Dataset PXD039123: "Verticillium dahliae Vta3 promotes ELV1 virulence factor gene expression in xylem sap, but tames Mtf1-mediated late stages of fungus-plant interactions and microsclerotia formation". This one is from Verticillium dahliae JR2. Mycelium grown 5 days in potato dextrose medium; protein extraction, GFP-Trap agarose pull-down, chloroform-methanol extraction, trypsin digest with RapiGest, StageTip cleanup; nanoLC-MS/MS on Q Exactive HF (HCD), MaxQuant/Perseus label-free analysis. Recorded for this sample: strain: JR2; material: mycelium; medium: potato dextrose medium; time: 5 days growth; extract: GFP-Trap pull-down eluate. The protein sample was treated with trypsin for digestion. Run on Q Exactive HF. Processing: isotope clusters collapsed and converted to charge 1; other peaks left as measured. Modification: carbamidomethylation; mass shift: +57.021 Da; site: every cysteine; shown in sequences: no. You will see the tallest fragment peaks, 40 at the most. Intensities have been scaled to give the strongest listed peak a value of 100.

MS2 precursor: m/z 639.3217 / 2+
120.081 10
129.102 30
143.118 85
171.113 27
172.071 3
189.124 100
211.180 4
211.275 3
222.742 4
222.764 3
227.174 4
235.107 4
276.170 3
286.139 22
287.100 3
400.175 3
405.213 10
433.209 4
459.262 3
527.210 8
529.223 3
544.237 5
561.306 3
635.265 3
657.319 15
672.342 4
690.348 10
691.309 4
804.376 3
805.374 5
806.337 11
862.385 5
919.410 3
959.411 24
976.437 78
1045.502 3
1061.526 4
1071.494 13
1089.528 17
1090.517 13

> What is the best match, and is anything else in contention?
{"GIDFKEDGNILG": "99%"}

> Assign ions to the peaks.
m/z 189.124: y2
m/z 171.113: b2
m/z 286.139: b3
m/z 433.209: b4
m/z 561.306: b5
m/z 690.348: b6
m/z 805.374: b7
m/z 862.385: b8
m/z 976.437: b9
m/z 1089.528: b10
m/z 1090.517: y10-NH3
m/z 672.342: b6-H2O
m/z 959.411: b9-NH3
m/z 143.118: a2
m/z 405.213: a4
m/z 1061.526: a10
m/z 172.071: int(GN)
m/z 227.174: int(IL)
m/z 276.170: int(FK)
m/z 287.100: int(DGN)
m/z 120.081: imm(F)